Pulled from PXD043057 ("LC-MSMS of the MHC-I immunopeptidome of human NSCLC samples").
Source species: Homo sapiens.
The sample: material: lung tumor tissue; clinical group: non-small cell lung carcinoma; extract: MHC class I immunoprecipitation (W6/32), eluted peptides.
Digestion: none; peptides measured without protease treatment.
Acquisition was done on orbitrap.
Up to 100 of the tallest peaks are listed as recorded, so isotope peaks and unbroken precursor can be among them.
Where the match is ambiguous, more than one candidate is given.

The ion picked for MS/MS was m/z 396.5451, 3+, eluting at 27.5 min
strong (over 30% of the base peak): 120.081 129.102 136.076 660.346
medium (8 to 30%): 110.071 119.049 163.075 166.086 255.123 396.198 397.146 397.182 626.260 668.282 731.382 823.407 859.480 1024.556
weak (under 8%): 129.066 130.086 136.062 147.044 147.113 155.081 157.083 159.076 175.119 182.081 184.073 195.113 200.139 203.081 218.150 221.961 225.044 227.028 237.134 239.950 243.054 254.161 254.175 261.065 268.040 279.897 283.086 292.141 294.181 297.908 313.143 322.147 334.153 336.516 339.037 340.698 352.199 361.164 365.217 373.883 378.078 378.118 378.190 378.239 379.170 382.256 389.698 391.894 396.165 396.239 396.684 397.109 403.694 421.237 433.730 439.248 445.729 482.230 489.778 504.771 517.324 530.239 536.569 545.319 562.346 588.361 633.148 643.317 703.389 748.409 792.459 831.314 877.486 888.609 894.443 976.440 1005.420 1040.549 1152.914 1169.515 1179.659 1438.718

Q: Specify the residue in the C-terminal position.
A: F (phenylalanine).

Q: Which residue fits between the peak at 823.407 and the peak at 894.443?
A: Gap: 71.036 | Match: alanine (A) | Residue mass: 71.037

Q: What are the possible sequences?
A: YPRKYDAKF
Estimated confidence: 99%

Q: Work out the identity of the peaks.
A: 166.086 y1+ | 294.181 y2+ | 365.217 y3+ | 1024.556 y8+ | 545.319 b4+ | 823.407 b6+ | 894.443 b7+ | 403.694 b6-NH3++ | 517.324 a4+ | 382.256 int PRK | 660.346 int PRKYD | 731.382 int PRKYDA | 120.081 F immonium | 136.076 Y immonium

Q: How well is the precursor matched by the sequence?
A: By calculation the m/z is 396.5451, which means an error of 0.0 ppm.

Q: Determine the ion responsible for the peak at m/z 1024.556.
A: For m/z 1024.556, the assignment is y8+: the last 8 residues (PRKYDAKF), charge 1+.

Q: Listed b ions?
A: b4, b6 and b7.

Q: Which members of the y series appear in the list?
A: y1, y2, y3 and y8.